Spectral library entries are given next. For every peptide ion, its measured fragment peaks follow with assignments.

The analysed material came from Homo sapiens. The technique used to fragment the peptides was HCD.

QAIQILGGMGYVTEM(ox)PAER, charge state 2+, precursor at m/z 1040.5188
155.08 (9);
172.11 (13) <a2>;
175.12 (25) <y1>;
182.09 (12) <b2-H2O>;
200.10 (36) <b2>;
214.16 (11) <internal IQ-CO>;
242.15 (49) <internal IQ>;
251.15 (19);
268.17 (18);
295.18 (14) <b3-H2O>;
296.16 (32) <b3-NH3>;
313.19 (98) <b3>;
330.21 (8);
352.20 (10);
355.23 (20) <internal IQI>;
423.24 (35) <b4-H2O>;
424.22 (68) <b4-NH3>;
426.27 (28) <internal AIQI>;
441.25 (61) <b4>;
470.24 (7);
472.25 (66) <y4>;
509.31 (18);
526.34 (14) <a5>;
536.32 (19) <b5-H2O>;
537.31 (68) <b5-NH3>;
539.36 (12);
554.33 (50) <b5>;
555.29 (12) <y5-CH4SO>;
606.32 (8);
619.29 (24) <y5>;
649.41 (11) <b6-H2O>;
650.39 (12) <b6-NH3>;
667.42 (16) <b6>;
707.42 (8) <b7-NH3>;
734.39 (13);
748.33 (13) <y6>;
764.44 (11);
785.38 (19) <y7-CH4SO>;
805.42 (8);
849.38 (44) <y7>;
884.45 (17) <y8-CH4SO>;
948.45 (26) <y8>;
999.52 (12);
1000.02 (21);
1031.52 (21) <precursor-H2O 2+>;
1032.01 (34) <precursor-NH3 2+>;
1047.52 (11) <y9-CH4SO>;
1104.54 (38) <y10-CH4SO>;
1111.52 (12) <y9>;
1168.53 (56) <y10>;
1235.57 (9) <y11-CH4SO>;
1236.58 (9) <y11-CH4SO M+1>;
1292.60 (23) <y12-CH4SO>;
1299.58 (15) <y11>;
1300.60 (11);
1349.62 (79) <y13-CH4SO>;
1356.60 (26) <y12>;
1413.62 (100) <y13>;
1462.71 (48) <y14-CH4SO>;
1526.70 (57) <y14>;
1575.79 (14) <y15-CH4SO>;
1576.78 (14) <y15-CH4SO M+1>;
1639.80 (18) <y15>;
1768.85 (10)
Estimated probability: 0.99

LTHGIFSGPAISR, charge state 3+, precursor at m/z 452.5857
120.08 (26) <imm. F>;
127.09 (13) <internal GP-CO>;
129.10 (12);
130.09 (4);
141.10 (11) <internal PA-CO>;
143.12 (28);
147.11 (10);
155.08 (7) <internal GP>;
157.13 (26) <internal AI-CO>;
158.09 (5) <y1-NH3>;
169.10 (14) <internal PA>;
173.09 (4);
175.12 (22) <y1>;
185.13 (7) <internal AI>;
185.16 (5);
195.09 (10) <internal HG>;
199.18 (8);
201.12 (5) <internal IS>;
226.12 (8) <internal GPA>;
239.11 (7) <internal TH>;
245.12 (13) <y2-NH3>;
246.18 (6);
247.66 (8);
262.15 (20) <y2>;
272.17 (54) <y5 2+>;
280.18 (5);
290.19 (9);
296.14 (6) <internal THG>;
298.68 (6);
308.17 (10) <internal HGI>;
321.19 (5);
324.13 (10);
334.19 (6) <b3-H2O>;
339.20 (4) <internal GPAI>;
344.15 (4);
352.20 (7) <b3>;
375.20 (6);
375.24 (51) <y3>;
376.12 (11);
381.23 (7) <a4>;
409.22 (37) <b4>;
446.27 (100) <y4>;
447.19 (4);
474.27 (6) <y9 2+>;
475.19 (8);
478.24 (6);
488.23 (9);
494.31 (12) <a5>;
522.30 (17) <b5>;
526.30 (5) <y5-NH3>;
535.26 (6);
543.33 (53) <y5>;
556.29 (6);
587.35 (11);
589.32 (8);
600.35 (26) <y6>;
601.31 (12);
669.37 (9) <b6>;
677.36 (7);
687.38 (13) <y7>;
720.36 (31);
734.42 (7);
795.41 (7) <b8-H2O>;
813.43 (6) <b8>
Estimated probability: 0.99

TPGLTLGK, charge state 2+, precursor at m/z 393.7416
120.08 (2);
127.09 (2) <internal PG-CO>;
129.05 (1);
129.10 (10) <y1-H2O>;
130.09 (5) <y1-NH3>;
136.08 (1);
143.12 (2);
147.11 (8) <y1>;
149.02 (13);
151.03 (6);
153.10 (1);
155.08 (5) <internal PG>;
157.13 (5);
167.03 (2);
168.04 (2);
171.11 (18) <a2>;
175.12 (3);
181.10 (1) <b2-H2O>;
185.13 (2);
186.12 (4) <y2-H2O>;
187.15 (1);
199.11 (9) <b2>;
204.14 (13) <y2>;
213.99 (1);
240.17 (1);
254.15 (2) <internal GLT-H2O>;
256.13 (2) <b3>;
260.14 (2);
268.17 (2) <internal PGL>;
272.16 (5) <internal GLT>;
273.03 (1);
274.01 (2);
284.01 (15);
296.00 (1);
305.96 (2);
305.99 (32);
306.02 (1);
313.03 (26);
317.22 (5) <y3>;
329.18 (1);
331.19 (1);
334.17 (14);
334.21 (2);
337.02 (7);
343.22 (100) <y7 2+>;
351.21 (1) <b4-H2O>;
362.72 (2);
367.24 (1);
369.21 (4) <b4>;
384.73 (2) <precursor-H2O 2+>;
407.49 (1);
418.27 (12) <y4>;
419.27 (1);
464.29 (1);
496.76 (5);
502.30 (2);
530.94 (1);
531.35 (6) <y5>;
557.33 (1);
558.34 (1);
588.37 (46) <y6>;
601.37 (6);
672.41 (2);
685.43 (17) <y7>
Estimated probability: 0.99